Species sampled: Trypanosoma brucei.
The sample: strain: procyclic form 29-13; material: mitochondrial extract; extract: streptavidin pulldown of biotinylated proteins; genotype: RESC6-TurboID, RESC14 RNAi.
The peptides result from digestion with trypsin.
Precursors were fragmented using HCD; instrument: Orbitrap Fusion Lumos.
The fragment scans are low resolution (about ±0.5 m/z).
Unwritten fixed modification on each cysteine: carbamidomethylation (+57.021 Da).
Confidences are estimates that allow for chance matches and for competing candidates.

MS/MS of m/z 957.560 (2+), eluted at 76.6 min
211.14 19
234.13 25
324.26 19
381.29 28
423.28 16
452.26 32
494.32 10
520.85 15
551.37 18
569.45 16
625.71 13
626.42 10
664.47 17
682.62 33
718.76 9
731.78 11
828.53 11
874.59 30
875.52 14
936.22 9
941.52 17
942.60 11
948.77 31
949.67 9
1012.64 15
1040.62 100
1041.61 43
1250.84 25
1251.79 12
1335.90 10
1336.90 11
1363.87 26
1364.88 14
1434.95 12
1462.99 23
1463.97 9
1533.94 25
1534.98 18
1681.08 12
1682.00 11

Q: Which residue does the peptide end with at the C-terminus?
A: K, lysine.

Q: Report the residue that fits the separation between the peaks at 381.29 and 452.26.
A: The match is alanine (A): gap 70.97, residue mass 71.04.

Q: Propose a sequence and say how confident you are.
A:
1. ERVTVNELVPLIVAFSK, probability 0.98

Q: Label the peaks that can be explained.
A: 234.13 -> y2 +SK | 381.29 -> y3 +F | 452.26 -> y4 +A | 551.37 -> y5 +V | 664.47 -> y6 +I | 874.59 -> y8 +PL | 828.53 -> b7 | 941.52 -> b8 +L | 1040.62 -> b9 +V | 520.85 -> b9 2+ | 569.45 -> b10 2+ +P | 1250.84 -> b11 +L | 1363.87 -> b12 +I | 682.62 -> b12 2+ | 1462.99 -> b13 +V | 1533.94 -> b14 +A | 1681.08 -> b15 +F | 1012.64 -> a9 | 1434.95 -> a13 | 948.77 -> precursor-H2O 2+ | 875.52 -> y8 isotope | 942.60 -> b8 isotope | 1041.61 -> b9 isotope | 1251.79 -> b11 isotope | 1364.88 -> b12 isotope | 1463.97 -> b13 isotope | 1534.98 -> b14 isotope | 1682.00 -> b15 isotope

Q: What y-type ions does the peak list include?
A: y2, y3, y4, y5, y6 and y8.

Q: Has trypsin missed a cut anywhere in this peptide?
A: The enzyme failed to cut after R2, giving a count of 1.

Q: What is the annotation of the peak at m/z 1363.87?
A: Ion: b12. m/z: 1363.87. Corresponds to the first 12 residues (ERVTVNELVPLI), charge 1+.